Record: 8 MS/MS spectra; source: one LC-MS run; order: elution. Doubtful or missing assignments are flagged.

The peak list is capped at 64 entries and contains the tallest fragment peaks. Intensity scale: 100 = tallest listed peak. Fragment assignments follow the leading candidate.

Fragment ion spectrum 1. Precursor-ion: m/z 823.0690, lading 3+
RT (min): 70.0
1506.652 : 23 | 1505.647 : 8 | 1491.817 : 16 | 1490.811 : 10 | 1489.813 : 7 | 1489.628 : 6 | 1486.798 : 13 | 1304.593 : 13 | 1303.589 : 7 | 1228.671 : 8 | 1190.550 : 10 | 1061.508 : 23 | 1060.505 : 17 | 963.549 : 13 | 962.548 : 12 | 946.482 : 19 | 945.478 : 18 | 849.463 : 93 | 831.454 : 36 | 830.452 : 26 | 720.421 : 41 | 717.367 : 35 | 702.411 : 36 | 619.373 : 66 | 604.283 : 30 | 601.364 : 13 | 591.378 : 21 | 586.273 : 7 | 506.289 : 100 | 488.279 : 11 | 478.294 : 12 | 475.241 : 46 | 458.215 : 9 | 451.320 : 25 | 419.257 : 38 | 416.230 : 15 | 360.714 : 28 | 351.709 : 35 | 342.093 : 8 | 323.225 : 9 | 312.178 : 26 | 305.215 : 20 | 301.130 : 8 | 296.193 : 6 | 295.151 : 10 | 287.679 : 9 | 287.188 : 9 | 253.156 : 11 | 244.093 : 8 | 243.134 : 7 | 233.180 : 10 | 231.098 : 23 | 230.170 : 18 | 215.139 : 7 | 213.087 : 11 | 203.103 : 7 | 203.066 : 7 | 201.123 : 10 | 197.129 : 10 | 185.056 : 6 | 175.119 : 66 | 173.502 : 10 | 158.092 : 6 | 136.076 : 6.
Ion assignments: 175.12 = y1, 312.18 = y2, 475.24 = y3, 604.28 = y4, 717.37 = y5, 830.45 = y6, 945.48 = y7, 1060.51 = y8, 1303.59 = y10, 1505.65 = y12, 419.26 = b1, 506.29 = b2, 619.37 = b3, 720.42 = b4, 849.46 = b5, 962.55 = b6, 158.09 = y1-NH3, 295.15 = y2-NH3, 458.22 = y3-NH3, 586.27 = y4-H2O, 488.28 = b2-H2O, 601.36 = b3-H2O, 702.41 = b4-H2O, 831.45 = b5-H2O, 478.29 = a2, 591.38 = a3, 185.06 = int(SD-H2O), 197.13 = int(IT-H2O), 201.12 = int(SI), 203.07 = int(SD), 203.10 = int(TE-CO), 213.09 = int(TE-H2O), 215.14 = int(IT), 231.10 = int(TE), 243.13 = int(EI), 244.09 = int(NE), 301.13 = int(YH), 136.08 = imm. Y, 305.22 = cleaved tag, 946.48 = y7 M+1, 963.55 = b6 M+1
Candidates, best first:
#1 [TMTpro]-NSITEISDNEDDLLEYHR: 0.99
Mods: a TMTpro tag on the N-terminus | Molecular formula: C98[13C]7H164N26[15N]2O40 | Calculated mass: 2466.1835 Da | Species: Rattus norvegicus | Observed mass: 2466.185 Da | Order not shown by the fragments: S7-D8, N9-E10

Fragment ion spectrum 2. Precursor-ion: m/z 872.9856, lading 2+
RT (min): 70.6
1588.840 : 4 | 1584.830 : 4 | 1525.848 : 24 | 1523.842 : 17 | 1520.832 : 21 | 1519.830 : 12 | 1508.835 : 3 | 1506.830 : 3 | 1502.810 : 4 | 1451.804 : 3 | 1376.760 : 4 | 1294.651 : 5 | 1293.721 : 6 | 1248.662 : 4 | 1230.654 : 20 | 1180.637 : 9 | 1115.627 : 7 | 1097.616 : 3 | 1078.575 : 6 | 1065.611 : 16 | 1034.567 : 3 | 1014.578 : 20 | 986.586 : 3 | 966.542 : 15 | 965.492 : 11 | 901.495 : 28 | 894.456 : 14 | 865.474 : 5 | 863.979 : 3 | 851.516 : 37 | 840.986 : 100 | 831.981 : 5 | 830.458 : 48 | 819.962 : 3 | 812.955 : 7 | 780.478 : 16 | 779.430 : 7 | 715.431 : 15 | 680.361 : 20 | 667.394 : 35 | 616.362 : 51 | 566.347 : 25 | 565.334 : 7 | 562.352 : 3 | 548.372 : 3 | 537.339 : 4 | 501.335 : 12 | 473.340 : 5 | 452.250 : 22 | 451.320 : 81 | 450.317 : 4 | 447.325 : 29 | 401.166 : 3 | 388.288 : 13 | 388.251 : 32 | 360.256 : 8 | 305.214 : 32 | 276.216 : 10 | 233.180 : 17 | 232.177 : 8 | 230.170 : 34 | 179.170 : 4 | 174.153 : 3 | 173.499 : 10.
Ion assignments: 451.32 = y1, 566.35 = y2, 667.39 = y3, 780.48 = y4, 851.52 = y5, 966.54 = y6, 1065.61 = y7, 1180.64 = y8, 1293.72 = y9, 452.25 = b1, 565.33 = b2, 680.36 = b3, 779.43 = b4, 894.46 = b5, 965.49 = b6, 1078.58 = b7, 1294.65 = b9, 501.34 = b2-CH4SO, 616.36 = b3-CH4SO, 715.43 = b4-CH4SO, 830.46 = b5-CH4SO, 901.50 = b6-CH4SO, 1014.58 = b7-CH4SO, 1115.63 = b8-CH4SO, 1230.65 = b9-CH4SO, 537.34 = a2, 840.99 = parent-CH4SO 2+, 863.98 = parent-H2O 2+, 401.17 = int(DVDA), 305.21 = cleaved tag
Candidates, best first:
#1 [TMTpro]-M[Oxidation]IDVDALTDK[TMTpro]: 0.99
Mods: a TMTpro tag on the N-terminus, oxidation on M1 and a TMTpro tag on K10 | Molecular formula: C63[13C]14H131N13[15N]4O25S | Calculated mass: 1743.9574 Da | Species: Rattus norvegicus | Observed mass: 1743.957 Da | Order not shown by the fragments: none

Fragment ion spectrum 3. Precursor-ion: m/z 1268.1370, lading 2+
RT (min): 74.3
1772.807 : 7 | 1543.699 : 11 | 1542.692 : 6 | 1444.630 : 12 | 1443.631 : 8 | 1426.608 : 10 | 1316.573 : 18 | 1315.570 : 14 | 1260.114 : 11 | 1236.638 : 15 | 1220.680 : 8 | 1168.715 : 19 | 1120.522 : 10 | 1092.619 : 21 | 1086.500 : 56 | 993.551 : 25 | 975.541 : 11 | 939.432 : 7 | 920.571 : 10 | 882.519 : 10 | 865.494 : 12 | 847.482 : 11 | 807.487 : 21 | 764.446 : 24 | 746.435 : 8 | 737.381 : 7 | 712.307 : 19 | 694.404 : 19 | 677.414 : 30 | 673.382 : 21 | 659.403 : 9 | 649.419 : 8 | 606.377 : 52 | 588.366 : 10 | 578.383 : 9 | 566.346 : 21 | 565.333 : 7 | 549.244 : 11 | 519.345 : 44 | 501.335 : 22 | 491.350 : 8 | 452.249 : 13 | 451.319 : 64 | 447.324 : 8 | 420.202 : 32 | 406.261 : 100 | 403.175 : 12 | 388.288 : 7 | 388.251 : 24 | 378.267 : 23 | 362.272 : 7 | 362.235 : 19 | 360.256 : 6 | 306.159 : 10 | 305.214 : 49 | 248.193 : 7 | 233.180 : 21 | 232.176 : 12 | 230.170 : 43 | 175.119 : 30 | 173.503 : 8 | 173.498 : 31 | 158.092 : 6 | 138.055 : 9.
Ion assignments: 175.12 = y1, 306.16 = y2, 420.20 = y3, 549.24 = y4, 712.31 = y5, 939.43 = y7, 1086.50 = y8, 1315.57 = y11, 1443.63 = y12, 1542.69 = y13, 406.26 = b1, 519.35 = b2, 606.38 = b3, 677.41 = b4, 764.45 = b5, 865.49 = b6, 993.55 = b7, 1092.62 = b8, 1220.68 = b9, 158.09 = y1-NH3, 403.18 = y3-NH3, 1426.61 = y12-NH3, 501.34 = b2-H2O, 588.37 = b3-H2O, 659.40 = b4-H2O, 746.44 = b5-H2O, 847.48 = b6-H2O, 975.54 = b7-H2O, 378.27 = a1, 491.35 = a2, 578.38 = a3, 649.42 = a4, 305.21 = cleaved tag, 1316.57 = y11 M+1, 1444.63 = y12 M+1, 1543.70 = y13 M+1
Candidates, best first:
#1 [TMTpro]-TISASTQVQGGDFNLYENMR: 0.90
Mods: a TMTpro tag on the N-terminus | Molecular formula: C102[13C]7H172N28[15N]2O37S | Calculated mass: 2534.2396 Da | Observed mass: 2534.259 Da | Order not shown by the fragments: G10-D12, N14-L15

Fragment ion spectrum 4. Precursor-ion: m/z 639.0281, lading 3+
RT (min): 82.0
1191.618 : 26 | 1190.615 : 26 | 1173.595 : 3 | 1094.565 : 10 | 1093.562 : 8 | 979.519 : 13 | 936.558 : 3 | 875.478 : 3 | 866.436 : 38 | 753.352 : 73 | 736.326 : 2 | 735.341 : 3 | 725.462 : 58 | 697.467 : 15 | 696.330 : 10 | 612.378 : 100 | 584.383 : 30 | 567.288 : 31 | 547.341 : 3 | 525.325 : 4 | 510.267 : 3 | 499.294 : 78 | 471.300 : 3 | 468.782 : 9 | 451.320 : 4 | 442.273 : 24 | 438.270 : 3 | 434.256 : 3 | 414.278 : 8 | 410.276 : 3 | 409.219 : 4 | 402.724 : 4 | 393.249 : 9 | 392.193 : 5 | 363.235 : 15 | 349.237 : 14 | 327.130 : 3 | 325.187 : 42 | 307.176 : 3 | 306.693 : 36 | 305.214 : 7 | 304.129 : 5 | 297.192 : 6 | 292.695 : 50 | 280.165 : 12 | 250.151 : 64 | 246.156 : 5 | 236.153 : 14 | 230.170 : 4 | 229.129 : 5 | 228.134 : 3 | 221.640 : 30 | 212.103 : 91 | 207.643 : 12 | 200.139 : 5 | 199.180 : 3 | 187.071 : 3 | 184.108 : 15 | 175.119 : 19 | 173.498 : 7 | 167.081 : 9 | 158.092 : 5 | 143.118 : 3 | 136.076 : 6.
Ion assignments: 175.12 = y1, 246.16 = y2, 409.22 = y3, 510.27 = y4, 567.29 = y5, 696.33 = y6, 753.35 = y7, 866.44 = y8, 979.52 = y9, 1093.56 = y10, 1190.62 = y11, 442.27 = b1, 221.64 = b1 2+, 499.29 = b2, 250.15 = b2 2+, 612.38 = b3, 306.69 = b3 2+, 725.46 = b4, 363.24 = b4 2+, 936.56 = b6, 468.78 = b6 2+, 525.33 = b7 2+, 158.09 = y1-NH3, 229.13 = y2-NH3, 392.19 = y3-NH3, 735.34 = y7-H2O, 736.33 = y7-NH3, 1173.60 = y11-NH3, 414.28 = a1, 471.30 = a2, 584.38 = a3, 697.47 = a4, 184.11 = int(PN-CO), 187.07 = int(GE), 200.14 = int(NL-CO), 212.10 = int(PN), 228.13 = int(NL), 325.19 = int(IPN), 438.27 = int(LIPN), 136.08 = imm. Y, 305.21 = cleaved tag, 1094.57 = y10 M+1, 1191.62 = y11 M+1
Candidates, best first:
#1 [TMTpro]-HGLIPNLLGEGTYAR: 0.99
Mods: a TMTpro tag on the N-terminus | Molecular formula: C80[13C]7H140N22[15N]2O24 | Calculated mass: 1914.0648 Da | Species: Rattus norvegicus | Observed mass: 1914.062 Da | Order not shown by the fragments: none

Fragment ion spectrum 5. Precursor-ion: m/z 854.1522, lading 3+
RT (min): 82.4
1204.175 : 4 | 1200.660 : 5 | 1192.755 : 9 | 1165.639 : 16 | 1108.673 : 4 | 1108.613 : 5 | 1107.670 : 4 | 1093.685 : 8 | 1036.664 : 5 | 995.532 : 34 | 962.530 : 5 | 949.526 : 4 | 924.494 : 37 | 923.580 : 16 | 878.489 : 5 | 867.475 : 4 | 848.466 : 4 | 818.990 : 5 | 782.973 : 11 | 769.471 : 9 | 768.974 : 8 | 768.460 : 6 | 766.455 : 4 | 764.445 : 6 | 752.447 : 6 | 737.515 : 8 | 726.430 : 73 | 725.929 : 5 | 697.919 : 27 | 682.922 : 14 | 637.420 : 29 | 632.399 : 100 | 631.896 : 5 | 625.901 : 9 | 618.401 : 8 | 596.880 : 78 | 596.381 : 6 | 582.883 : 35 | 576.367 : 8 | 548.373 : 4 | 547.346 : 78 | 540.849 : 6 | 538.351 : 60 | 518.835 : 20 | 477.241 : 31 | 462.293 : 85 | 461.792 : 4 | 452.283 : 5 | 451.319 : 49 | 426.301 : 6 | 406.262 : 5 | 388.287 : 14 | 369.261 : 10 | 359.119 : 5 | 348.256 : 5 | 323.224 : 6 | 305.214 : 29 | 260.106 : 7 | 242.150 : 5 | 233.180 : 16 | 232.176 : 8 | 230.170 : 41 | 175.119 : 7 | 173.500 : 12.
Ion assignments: 175.12 = y1, 737.52 = b1, 369.26 = b1 2+, 923.58 = b3, 462.29 = b3 2+, 1036.66 = b4, 518.84 = b4 2+, 1192.76 = b5, 596.88 = b5 2+, 637.42 = b6-H2O 2+, 848.47 = parent-NH3 3+, 305.21 = cleaved tag
Candidates, best first:
#1 [TMTpro]-K[TMTpro]ADLRVFVSQC[Carbamidomethyl]LC[Carbamidomethyl]SLR: 0.80
Observed mass: 2559.435 Da

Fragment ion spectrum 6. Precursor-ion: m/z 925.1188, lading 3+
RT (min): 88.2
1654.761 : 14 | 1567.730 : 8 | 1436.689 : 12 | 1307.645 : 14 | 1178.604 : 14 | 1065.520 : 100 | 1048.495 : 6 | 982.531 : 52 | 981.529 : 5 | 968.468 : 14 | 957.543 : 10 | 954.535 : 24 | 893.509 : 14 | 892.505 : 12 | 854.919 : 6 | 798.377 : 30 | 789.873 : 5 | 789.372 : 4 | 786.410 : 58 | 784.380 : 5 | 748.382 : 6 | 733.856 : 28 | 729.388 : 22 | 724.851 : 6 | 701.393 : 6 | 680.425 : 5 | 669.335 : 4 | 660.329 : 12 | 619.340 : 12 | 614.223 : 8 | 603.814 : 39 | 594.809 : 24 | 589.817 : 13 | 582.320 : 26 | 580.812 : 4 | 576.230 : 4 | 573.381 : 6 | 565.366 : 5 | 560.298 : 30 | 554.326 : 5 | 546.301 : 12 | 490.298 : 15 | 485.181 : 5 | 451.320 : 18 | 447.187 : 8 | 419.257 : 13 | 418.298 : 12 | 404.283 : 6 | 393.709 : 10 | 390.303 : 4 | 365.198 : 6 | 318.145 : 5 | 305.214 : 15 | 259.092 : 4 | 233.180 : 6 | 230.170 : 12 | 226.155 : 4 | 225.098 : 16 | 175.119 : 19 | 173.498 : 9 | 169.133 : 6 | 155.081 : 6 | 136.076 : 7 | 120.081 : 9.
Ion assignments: 175.12 = y1, 490.30 = y4, 619.34 = y5, 748.38 = y6, 968.47 = y8, 1065.52 = y9, 1178.60 = y10, 1307.65 = y11, 1436.69 = y12, 1567.73 = y13, 1654.76 = y14, 419.26 = b1, 582.32 = b2, 729.39 = b3, 786.41 = b4, 982.53 = b6, 560.30 = b7 2+, 603.81 = b8 2+, 669.34 = b9 2+, 733.86 = b10 2+, 798.38 = b11 2+, 854.92 = b12 2+, 1048.50 = y9-NH3, 594.81 = b8-H2O 2+, 660.33 = b9-H2O 2+, 724.85 = b10-H2O 2+, 789.37 = b11-H2O 2+, 554.33 = a2, 701.39 = a3, 954.54 = a6, 155.08 = int(GP), 225.10 = int(HS), 259.09 = int(EE), 318.15 = int(PGY), 447.19 = int(PGYE), 485.18 = int(HSME), 576.23 = int(PGYEE), 120.08 = imm. F, 136.08 = imm. Y, 305.21 = cleaved tag, 789.87 = b11-H2O 2+ M+1
Candidates, best first:
#1 [TMTpro]-NYFGPVHSMEELPGYEETLTR: 0.99
Mods: a TMTpro tag on the N-terminus | Molecular formula: C118[13C]7H186N28[15N]2O39S | Calculated mass: 2772.3390 Da | Species: Rattus norvegicus | Observed mass: 2772.335 Da | Order not shown by the fragments: P5-V6, G14-Y15, T18-T20

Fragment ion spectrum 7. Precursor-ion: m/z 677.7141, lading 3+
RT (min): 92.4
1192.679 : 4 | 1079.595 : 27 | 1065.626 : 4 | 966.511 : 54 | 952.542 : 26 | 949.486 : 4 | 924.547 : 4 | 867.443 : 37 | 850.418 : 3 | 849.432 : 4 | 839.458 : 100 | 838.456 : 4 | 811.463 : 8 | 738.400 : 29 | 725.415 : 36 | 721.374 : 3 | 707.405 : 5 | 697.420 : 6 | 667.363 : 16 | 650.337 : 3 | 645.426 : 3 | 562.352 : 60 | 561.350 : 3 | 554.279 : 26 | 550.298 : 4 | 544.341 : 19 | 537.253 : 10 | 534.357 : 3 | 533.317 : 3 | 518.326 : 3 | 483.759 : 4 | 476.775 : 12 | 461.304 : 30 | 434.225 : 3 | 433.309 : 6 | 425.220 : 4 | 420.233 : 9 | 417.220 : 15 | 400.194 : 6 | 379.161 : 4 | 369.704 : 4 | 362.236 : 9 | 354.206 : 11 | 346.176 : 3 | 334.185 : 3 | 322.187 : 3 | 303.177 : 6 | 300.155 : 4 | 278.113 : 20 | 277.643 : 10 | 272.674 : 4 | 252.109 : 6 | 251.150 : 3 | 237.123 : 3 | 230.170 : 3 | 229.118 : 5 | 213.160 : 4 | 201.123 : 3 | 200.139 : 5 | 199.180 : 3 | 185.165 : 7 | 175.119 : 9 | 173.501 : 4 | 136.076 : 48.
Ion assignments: 175.12 = y1, 303.18 = y2, 417.22 = y3, 554.28 = y4, 277.64 = y4 2+, 667.36 = y5, 334.19 = y5 2+, 738.40 = y6, 369.70 = y6 2+, 867.44 = y7, 434.23 = y7 2+, 966.51 = y8, 483.76 = y8 2+, 1079.60 = y9, 1192.68 = y10, 362.24 = b1, 461.30 = b2, 562.35 = b3, 725.42 = b4, 839.46 = b5, 952.54 = b6, 1065.63 = b7, 400.19 = y3-NH3, 537.25 = y4-NH3, 650.34 = y5-NH3, 721.37 = y6-NH3, 849.43 = y7-H2O, 850.42 = y7-NH3, 425.22 = y7-H2O 2+, 949.49 = y8-NH3, 544.34 = b3-H2O, 707.41 = b4-H2O, 433.31 = a2, 534.36 = a3, 697.42 = a4, 811.46 = a5, 924.55 = a6, 185.17 = int(IV-CO), 201.12 = int(VT), 213.16 = int(IV), 229.12 = int(VE), 251.15 = int(LH), 252.11 = int(HN), 278.11 = int(YN), 300.16 = int(VEA), 322.19 = int(ALH), 379.16 = int(TYN), 136.08 = imm. Y
Candidates, best first:
#1 [TMTpro]-GVTYNIIVEALHNQR: 0.99
Mods: a TMTpro tag on the N-terminus | Molecular formula: C84[13C]7H148N24[15N]2O26 | Calculated mass: 2030.1234 Da | Species: Rattus norvegicus | Observed mass: 2030.120 Da | Order not shown by the fragments: none

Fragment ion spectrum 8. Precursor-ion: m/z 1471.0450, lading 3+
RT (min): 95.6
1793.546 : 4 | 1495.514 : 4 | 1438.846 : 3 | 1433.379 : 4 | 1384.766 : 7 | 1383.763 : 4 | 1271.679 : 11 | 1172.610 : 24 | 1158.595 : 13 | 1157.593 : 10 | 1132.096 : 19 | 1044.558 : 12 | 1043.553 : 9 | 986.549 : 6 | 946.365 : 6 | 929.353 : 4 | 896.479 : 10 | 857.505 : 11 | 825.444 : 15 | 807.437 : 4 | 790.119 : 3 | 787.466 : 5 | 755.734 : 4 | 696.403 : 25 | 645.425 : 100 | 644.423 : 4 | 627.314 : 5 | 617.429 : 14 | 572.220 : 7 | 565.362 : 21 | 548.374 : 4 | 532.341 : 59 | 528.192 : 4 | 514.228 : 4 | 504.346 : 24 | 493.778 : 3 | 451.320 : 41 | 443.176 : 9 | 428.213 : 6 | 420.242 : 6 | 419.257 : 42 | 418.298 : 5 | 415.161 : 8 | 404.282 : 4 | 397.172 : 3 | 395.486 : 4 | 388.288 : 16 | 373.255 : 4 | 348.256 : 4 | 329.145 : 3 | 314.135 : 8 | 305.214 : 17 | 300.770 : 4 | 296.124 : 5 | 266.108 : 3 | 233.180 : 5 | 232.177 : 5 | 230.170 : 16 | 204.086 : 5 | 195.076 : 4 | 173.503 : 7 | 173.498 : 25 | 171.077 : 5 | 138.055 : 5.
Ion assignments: 451.32 = y1, 565.36 = y2, 696.40 = y3, 825.44 = y4, 896.48 = y5, 1157.59 = y7, 1383.76 = y9, 419.26 = b1, 532.34 = b2, 645.43 = b3, 857.51 = b5, 986.55 = b6, 1172.61 = b8, 807.44 = y4-H2O, 504.35 = a2, 617.43 = a3, 296.12 = int(PTD-H2O), 314.14 = int(PTD), 443.18 = int(EPTD), 528.19 = int(PDEGE), 572.22 = int(PTDEE), 305.21 = cleaved tag, 1158.60 = y7 M+1
Candidates, best first:
#1 [TMTpro]-NILPDEGEPTDEETTGDISDSM[Oxidation]DFVLLNFAEMNK[TMTpro]: 0.90
Mods: a TMTpro tag on the N-terminus, oxidation on M22 and a TMTpro tag on K34 | Molecular formula: C177[13C]14H298N40[15N]4O70S2 | Calculated mass: 4410.0904 Da | Species: Rattus norvegicus | Observed mass: 4410.113 Da | Order not shown by the fragments: P4-D5, G7-E8, P9-V25, N28-F29

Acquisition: Origin (species): Rattus norvegicus. Conditions of this sample: material: whole brain. Enzyme: trypsin. Data were collected with HCD fragmentation on Orbitrap Fusion.